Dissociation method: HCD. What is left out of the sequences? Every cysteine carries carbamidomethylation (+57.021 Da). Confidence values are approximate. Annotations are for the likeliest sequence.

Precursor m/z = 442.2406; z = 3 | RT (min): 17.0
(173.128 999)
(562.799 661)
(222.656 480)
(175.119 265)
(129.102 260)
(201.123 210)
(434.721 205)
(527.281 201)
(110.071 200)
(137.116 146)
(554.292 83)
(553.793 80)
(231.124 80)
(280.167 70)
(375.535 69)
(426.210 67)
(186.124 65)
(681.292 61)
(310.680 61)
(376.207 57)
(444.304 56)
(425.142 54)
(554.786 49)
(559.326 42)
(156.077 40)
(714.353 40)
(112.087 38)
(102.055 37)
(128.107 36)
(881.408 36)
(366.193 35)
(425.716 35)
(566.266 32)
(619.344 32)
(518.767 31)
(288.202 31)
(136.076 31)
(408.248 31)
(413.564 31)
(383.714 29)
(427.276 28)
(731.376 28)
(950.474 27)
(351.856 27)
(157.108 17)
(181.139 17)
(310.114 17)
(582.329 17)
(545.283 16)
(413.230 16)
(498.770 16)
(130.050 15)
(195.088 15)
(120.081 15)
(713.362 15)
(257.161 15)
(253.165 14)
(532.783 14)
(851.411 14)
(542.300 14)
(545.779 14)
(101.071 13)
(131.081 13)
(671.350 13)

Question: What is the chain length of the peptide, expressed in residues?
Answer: Residue count: 12.

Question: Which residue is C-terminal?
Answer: That is arginine (R).

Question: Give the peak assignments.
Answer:
175.119 y1 +R
444.304 y3 +LR
222.656 y3^2+
559.326 y4 +D
280.167 y4^2+
731.376 y6 +GD
366.193 y6^2+
434.721 y7^2+ +H
498.770 y8^2+ +K
527.281 y9^2+ +G
351.856 y9^3+
562.799 y10^2+ +A
375.535 y10^3+
619.344 y11^2+ +L
413.230 y11^3+
201.123 b2 +SL
881.408 b9
157.108 y1-18
427.276 y3-17
542.300 y4-17
713.362 y6-18
714.353 y6-17
851.411 y7-17
425.716 y7-18^2+
426.210 y7-17^2+
518.767 y9-17^2+
553.793 y10-18^2+
173.128 a2
186.124 int. GK
195.088 int. HG
257.161 int. AGK
310.114 int. HGD
425.142 int. HGDD
110.071 H immonium
112.087 R-17 immonium
554.292 y10-18^2+ isotope

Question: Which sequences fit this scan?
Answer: SLAGKHGDDLRR (confidence 99%)